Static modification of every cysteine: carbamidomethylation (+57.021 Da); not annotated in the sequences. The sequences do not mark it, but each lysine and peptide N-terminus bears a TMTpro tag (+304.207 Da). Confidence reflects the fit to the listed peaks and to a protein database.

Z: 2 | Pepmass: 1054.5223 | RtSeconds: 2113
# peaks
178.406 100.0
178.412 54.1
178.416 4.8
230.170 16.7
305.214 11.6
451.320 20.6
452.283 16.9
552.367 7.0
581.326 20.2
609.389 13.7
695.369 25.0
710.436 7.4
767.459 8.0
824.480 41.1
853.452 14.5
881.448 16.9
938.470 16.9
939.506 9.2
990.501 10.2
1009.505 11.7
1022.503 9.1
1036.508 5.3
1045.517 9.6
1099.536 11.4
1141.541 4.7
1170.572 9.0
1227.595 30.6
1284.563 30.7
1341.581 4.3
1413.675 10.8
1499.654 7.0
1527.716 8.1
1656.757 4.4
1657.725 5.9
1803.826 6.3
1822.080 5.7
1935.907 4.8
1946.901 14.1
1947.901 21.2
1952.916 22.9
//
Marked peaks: y1 +K at 451.320, y2 +T at 552.367, y3 +G at 609.389, y4 +T at 710.436, y5 +G at 767.459, y6 +G at 824.480, y7 +D at 939.506, y8 +C at 1099.536, y9 +A at 1170.572, y10 +G at 1227.595, y11 +W at 1413.675, y12 +N at 1527.716, y13 +E at 1656.757, b1 +F at 452.283, b2 +E at 581.326, b3 +N at 695.369, b4 +W at 881.448, b5 +G at 938.470, b6 +A at 1009.505, b8 +CD at 1284.563, b9 +G at 1341.581, b11 +GT at 1499.654, b13 +GT at 1657.725, a4 at 853.452, p-H2O 2+ at 1045.517, whole tag at 305.214
Candidates, best first:
#1 FENWGACDGGTGTK 99%
PTMs: only the fixed ones; Formula: C79[13C]14H140N20[15N]4O29S; Monoisotopic mass: 2107.0290 Da; Mass error: +0.5 ppm; Intensity explained: 57%; Backbone bonds with an ion: 13 of 13; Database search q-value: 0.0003; Protein match: Midkine (MDK, P21741); Protein positions: 88-101; Measured neutral mass: 2107.030 Da; Residues the ladder does not order: none

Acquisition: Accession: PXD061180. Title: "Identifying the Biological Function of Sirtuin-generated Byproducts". Biological source: Homo sapiens. Recorded for this sample: strain: HCT116; material: cell lysate; extract: soluble fraction after 48-58 °C heat gradient; multiplexed treatments: water control, O-acetyl-ADP-ribose, ADP-ribose, nicotinamide, NAD, AMP (1 mM each). The proteins underwent trypsin digestion. The spectra come from Orbitrap Fusion Lumos, and fragmentation was by HCD.